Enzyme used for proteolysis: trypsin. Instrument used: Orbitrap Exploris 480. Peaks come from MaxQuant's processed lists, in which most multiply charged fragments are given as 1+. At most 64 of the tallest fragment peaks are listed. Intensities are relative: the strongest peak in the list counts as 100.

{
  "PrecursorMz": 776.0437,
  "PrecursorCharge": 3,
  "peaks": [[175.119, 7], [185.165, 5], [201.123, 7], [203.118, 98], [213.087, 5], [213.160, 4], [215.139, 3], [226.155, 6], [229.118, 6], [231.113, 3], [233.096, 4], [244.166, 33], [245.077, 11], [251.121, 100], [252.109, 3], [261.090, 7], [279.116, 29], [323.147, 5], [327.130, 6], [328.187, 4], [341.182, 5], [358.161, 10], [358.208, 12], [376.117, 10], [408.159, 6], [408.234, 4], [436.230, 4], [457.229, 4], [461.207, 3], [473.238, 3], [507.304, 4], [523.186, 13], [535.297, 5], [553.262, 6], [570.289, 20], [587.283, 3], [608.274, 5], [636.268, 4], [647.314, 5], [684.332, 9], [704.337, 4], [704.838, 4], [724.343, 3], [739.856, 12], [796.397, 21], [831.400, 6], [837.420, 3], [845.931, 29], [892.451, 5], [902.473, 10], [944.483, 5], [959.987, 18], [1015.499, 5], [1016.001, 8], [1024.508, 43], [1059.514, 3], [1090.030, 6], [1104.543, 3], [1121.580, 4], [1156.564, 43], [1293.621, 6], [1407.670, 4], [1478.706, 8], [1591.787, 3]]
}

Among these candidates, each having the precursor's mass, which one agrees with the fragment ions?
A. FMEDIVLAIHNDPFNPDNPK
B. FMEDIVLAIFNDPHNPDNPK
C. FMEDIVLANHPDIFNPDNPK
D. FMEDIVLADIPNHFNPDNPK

Answer: C
Matched fragment ions of the b and y series: 21 for A, 20 for B, 26 for C and 21 for D.

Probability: 99%
Peak assignments: internal IV-CO (185.165) | internal DI-CO (201.123) | internal PD (213.087) | internal IV (213.160) | y2-H2O (226.155) | internal DI (229.118) | internal ME-CO (233.096) | y2 (244.166) | internal ED (245.077) | a2 (251.121) | internal NH (252.109) | internal ME (261.090) | b2 (279.116) | internal ANH (323.147) | internal NPD (327.130) | internal DIV (328.187) | y3-NH3 (341.182) | internal EDI (358.161) | y3 (358.208) | internal MED (376.117) | b3 (408.159) | internal LANH (436.230) | internal EDIV (457.229) | y4 (473.238) | b4 (523.186) | y5-NH3 (553.262) | y5 (570.289) | internal PDIFN (587.283) | a5 (608.274) | b5 (636.268) | y11 2+ (647.314) | y6 (684.332) | y12 2+ (704.337) | y12 2+ M+1 (704.838) | y13 2+ (739.856) | y14 2+ (796.397) | y7 (831.400) | y15-NH3 2+ (837.420) | y15 2+ (845.931) | y16 2+ (902.473) | y8 (944.483) | y17 2+ (959.987) | b9-H2O (1015.499) | y18-NH3 2+ (1016.001) | y18 2+ (1024.508) | y9 (1059.514) | y19 2+ (1090.030) | y10 (1156.564) | y11 (1293.621) | y12 (1407.670) | y13 (1478.706) | y14 (1591.787)